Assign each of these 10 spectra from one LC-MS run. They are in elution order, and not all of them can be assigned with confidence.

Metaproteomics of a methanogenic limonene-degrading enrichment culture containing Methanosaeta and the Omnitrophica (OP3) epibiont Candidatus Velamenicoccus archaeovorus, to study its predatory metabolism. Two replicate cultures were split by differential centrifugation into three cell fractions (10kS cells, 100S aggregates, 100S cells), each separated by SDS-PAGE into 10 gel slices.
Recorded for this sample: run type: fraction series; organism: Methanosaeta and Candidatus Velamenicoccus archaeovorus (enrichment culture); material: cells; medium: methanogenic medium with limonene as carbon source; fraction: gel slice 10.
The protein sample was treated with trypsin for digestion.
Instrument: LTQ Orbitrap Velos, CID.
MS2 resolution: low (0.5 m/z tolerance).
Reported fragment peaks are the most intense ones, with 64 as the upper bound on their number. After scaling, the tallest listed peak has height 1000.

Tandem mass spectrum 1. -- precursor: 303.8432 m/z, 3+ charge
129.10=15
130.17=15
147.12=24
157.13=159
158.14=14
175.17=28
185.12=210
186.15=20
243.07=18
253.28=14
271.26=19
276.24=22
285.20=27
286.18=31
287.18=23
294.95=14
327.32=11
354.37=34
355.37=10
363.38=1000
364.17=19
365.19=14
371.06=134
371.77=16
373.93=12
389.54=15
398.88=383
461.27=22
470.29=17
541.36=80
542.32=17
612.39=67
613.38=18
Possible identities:
  LAALEHQK (prob. 90%)
Calculated monoisotopic mass: 908.5080 Da
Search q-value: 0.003
Order taken from the database: A3-L4, E5-Q7
Explained peaks:
- y1, 147.12
- y4, 541.36
- y6++, 363.38
- y7++, 398.88
- y6-H2O++, 354.37
- a2, 157.13
- b2 or b4++, 185.12
- y4 isotope, 542.32

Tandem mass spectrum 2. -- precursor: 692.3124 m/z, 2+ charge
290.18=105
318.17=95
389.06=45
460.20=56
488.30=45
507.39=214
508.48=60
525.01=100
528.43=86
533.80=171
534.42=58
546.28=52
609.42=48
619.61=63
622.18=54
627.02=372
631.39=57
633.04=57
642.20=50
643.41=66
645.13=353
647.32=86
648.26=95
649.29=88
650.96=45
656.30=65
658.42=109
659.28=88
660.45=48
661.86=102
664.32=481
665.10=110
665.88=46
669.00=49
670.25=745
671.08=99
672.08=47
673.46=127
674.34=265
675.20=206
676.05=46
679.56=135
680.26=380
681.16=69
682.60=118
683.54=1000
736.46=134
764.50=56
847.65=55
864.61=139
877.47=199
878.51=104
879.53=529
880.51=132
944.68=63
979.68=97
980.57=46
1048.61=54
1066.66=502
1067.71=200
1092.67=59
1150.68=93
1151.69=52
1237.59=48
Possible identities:
  MWSDKNDSSVSK (prob. 99%)
Calculated monoisotopic mass: 1382.6136 Da
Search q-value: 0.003
Order taken from the database: N6-D7, S8-V10
Explained peaks:
- y5, 507.39
- y7, 736.46
- y8, 864.61
- y9, 979.68
- y10, 1066.66
- y10++, 533.80
- y11++, 627.02
- b2, 318.17
- b5, 648.26
- b7, 877.47
- b10, 1150.68
- b11, 1237.59
- y10-H2O, 1048.61
- y10-H2O++, 525.01
- b5-NH3, 631.39
- a2, 290.18
- prec-H2O++, 683.54
- y5 isotope, 508.48
- b7 isotope, 878.51
- y9 isotope, 980.57
- y10 isotope, 1067.71
- b10 isotope, 1151.69

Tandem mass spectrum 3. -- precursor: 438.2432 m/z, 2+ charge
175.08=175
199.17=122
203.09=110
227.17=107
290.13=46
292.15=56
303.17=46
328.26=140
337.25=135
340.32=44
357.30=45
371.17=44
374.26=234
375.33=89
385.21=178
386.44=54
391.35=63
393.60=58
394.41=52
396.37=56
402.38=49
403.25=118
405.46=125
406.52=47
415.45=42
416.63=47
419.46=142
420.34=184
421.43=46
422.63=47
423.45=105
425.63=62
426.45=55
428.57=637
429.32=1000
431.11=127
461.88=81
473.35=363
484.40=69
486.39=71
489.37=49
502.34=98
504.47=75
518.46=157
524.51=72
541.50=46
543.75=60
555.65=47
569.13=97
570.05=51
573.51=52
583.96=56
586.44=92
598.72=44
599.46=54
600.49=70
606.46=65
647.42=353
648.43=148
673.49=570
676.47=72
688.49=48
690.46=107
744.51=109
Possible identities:
  MASIVAQR (prob. 95%)
Calculated monoisotopic mass: 874.4695 Da
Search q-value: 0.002
Order taken from the database: Q7-R8
Explained peaks:
- y2, 303.17
- y3, 374.26
- y4, 473.35
- y5, 586.44
- y6, 673.49
- y6++, 337.25
- y7, 744.51
- b2, 203.09
- b3, 290.13
- b4, 403.25
- b5, 502.34
- y3-NH3, 357.30
- b4-H2O, 385.21
- b5-H2O, 484.40
- y1 or a2, 175.08
- prec-H2O++, 429.32

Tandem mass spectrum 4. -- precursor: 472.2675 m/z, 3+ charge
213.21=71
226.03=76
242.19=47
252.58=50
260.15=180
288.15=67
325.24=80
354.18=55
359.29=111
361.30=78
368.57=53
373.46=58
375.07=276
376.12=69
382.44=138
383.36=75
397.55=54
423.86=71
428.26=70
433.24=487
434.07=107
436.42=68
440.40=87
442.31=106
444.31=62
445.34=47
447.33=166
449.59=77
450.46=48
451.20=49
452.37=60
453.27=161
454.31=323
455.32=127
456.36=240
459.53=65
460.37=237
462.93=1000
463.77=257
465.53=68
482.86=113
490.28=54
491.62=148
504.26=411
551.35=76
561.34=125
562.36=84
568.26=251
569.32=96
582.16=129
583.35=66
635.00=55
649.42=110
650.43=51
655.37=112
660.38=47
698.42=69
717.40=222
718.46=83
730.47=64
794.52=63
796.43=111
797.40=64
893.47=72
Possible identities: none found

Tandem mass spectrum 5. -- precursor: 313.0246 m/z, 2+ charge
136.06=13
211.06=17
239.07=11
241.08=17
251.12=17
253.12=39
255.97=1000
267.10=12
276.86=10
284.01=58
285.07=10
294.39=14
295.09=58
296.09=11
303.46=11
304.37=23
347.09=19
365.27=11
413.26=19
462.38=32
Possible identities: unidentified

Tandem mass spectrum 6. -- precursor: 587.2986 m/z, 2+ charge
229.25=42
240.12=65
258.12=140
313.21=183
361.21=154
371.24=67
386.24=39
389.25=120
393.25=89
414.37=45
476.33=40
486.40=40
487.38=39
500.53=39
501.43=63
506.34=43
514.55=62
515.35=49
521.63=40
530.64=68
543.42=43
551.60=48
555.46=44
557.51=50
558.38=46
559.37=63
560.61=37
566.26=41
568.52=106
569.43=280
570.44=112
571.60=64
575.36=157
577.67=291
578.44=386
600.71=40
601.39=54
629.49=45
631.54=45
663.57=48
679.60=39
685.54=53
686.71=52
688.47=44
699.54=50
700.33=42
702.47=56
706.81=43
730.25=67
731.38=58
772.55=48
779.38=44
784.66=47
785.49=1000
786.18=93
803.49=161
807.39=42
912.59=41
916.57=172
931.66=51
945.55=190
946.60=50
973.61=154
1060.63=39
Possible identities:
  ISGMPVLDGER (prob. 90%)
Calculated monoisotopic mass: 1172.5860 Da
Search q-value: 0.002
Order taken from the database: V6-L7, G9-R11
Explained peaks:
- y3, 361.21
- y4, 476.33
- y6, 688.47
- y7, 785.49
- y7++, 393.25
- y8, 916.57
- y9, 973.61
- y10, 1060.63
- b3, 258.12
- b4, 389.25
- b5, 486.40
- b3-H2O, 240.12
- b4-H2O, 371.24
- prec-H2O++, 578.44

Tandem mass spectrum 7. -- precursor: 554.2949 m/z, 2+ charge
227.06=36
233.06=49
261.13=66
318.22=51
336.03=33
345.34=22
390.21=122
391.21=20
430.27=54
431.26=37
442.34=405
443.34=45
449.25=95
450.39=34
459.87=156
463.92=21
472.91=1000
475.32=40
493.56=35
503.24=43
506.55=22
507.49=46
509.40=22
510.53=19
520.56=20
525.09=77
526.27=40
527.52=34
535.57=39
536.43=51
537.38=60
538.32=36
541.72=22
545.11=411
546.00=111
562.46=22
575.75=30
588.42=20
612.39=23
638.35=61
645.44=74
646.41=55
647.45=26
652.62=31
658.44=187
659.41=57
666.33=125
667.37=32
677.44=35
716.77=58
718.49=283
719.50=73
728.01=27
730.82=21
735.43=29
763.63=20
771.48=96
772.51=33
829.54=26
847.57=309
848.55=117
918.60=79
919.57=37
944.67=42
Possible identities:
  YPEYLPGIR (prob. 80%)
Explained peaks:
- y3, 345.34
- y4, 442.34
- y6, 718.49
- y7, 847.57
- y8++, 472.91
- b2, 261.13
- b3, 390.21
- b5, 666.33
- y5-H2O, 537.38
- y7-H2O, 829.54
- a5, 638.35
- a6, 735.43
- prec-H2O++, 545.11
- b3 isotope, 391.21
- y4 isotope, 443.34
- b5 isotope, 667.37
- y6 isotope, 719.50
- y7 isotope, 848.55

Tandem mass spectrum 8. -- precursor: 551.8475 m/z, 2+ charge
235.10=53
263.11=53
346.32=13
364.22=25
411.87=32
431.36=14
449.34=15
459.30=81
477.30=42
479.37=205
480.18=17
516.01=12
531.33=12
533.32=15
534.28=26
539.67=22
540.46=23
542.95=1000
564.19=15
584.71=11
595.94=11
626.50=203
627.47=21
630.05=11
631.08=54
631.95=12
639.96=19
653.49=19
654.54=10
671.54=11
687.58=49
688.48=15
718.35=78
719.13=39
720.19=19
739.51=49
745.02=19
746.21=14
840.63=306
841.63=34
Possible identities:
  VYTIPLGIVK (prob. 70%)
Explained peaks:
- y6, 626.50
- y7, 739.51
- y8, 840.63
- b2, 263.11
- b3, 364.22
- b4, 477.30
- b6, 687.58
- y8-H2O++, 411.87
- b4-H2O, 459.30
- a2, 235.10
- prec-H2O++, 542.95
- y6 isotope, 627.47
- b6 isotope, 688.48
- y8 isotope, 841.63

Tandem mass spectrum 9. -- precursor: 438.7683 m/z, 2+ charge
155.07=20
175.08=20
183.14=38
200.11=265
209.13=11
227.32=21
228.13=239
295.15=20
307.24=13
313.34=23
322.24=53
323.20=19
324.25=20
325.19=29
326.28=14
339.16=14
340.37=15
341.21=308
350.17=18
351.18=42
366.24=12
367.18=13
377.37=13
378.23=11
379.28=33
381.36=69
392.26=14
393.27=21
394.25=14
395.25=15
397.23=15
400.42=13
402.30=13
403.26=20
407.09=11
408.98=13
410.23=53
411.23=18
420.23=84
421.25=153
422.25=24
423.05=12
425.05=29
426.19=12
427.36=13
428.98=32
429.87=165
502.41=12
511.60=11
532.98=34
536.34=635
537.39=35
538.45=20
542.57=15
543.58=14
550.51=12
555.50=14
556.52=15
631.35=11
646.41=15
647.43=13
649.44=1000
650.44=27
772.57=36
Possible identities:
  NLITLFR (prob. 80%)
Explained peaks:
- y1, 175.08
- y2, 322.24
- y4, 536.34
- y5, 649.44
- y5++, 325.19
- b2, 228.13
- b3, 341.21
- a2, 200.11
- a3, 313.34
- prec-H2O++, 429.87
- y5 isotope, 650.44

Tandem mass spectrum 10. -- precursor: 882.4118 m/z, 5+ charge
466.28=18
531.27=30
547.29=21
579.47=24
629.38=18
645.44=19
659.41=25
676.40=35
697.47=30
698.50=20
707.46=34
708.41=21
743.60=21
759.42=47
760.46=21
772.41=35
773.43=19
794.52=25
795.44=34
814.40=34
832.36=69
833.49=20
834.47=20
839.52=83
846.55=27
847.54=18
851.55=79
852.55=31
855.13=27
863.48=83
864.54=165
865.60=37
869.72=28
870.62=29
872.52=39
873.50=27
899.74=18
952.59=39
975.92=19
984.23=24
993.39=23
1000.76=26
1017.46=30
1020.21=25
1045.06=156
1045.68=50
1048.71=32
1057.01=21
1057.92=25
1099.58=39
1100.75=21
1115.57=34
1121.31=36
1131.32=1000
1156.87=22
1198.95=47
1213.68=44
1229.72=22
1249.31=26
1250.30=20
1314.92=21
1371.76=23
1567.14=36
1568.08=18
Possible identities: none found